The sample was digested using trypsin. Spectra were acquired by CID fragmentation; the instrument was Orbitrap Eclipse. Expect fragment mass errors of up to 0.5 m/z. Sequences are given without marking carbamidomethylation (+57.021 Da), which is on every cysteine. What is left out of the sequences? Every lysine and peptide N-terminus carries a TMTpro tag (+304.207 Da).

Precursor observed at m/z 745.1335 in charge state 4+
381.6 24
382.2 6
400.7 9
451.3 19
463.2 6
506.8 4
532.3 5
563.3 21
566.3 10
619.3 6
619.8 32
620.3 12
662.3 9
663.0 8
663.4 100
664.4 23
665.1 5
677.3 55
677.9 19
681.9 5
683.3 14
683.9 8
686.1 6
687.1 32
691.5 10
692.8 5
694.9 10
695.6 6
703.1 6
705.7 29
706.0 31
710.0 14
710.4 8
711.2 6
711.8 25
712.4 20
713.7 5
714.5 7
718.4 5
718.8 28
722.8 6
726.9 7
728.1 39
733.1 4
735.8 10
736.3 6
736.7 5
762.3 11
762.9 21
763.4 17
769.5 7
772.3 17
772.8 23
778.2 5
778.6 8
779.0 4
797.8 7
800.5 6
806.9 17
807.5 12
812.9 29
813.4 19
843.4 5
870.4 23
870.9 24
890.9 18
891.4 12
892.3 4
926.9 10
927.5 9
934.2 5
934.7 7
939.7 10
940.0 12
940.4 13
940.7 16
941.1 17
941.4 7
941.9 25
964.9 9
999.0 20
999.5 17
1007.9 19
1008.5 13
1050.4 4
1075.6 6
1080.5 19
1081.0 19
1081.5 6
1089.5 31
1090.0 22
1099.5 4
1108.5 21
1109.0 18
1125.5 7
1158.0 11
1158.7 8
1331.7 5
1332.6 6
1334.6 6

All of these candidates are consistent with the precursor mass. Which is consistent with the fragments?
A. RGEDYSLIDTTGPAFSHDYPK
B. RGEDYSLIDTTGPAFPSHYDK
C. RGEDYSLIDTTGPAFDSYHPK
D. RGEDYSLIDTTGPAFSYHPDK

It is D, RGEDYSLIDTTGPAFSYHPDK. Matched b and y fragment ions: 25 for A, 23 for B, 22 for C and 30 for D.

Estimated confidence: very high
Matched peaks:
- 451.3: y1
- 566.3: y2
- 663.4: y3
- 800.5: y4
- 1050.4: y6
- 683.3: y9^2
- 711.8: y10^2
- 762.9: y11^2
- 812.9: y12^2
- 870.9: y13^2
- 926.9: y14^2
- 1109.0: y17^2
- 381.6: b4^2
- 506.8: b6^2
- 1125.5: b7
- 563.3: b7^2
- 619.8: b8^2
- 677.3: b9^2
- 728.1: b10^2
- 778.6: b11^2
- 806.9: b12^2
- 890.9: b14^2
- 964.9: b15^2
- 1007.9: b16^2
- 1089.5: b17^2
- 1158.0: b18^2
- 664.4: y3 iso1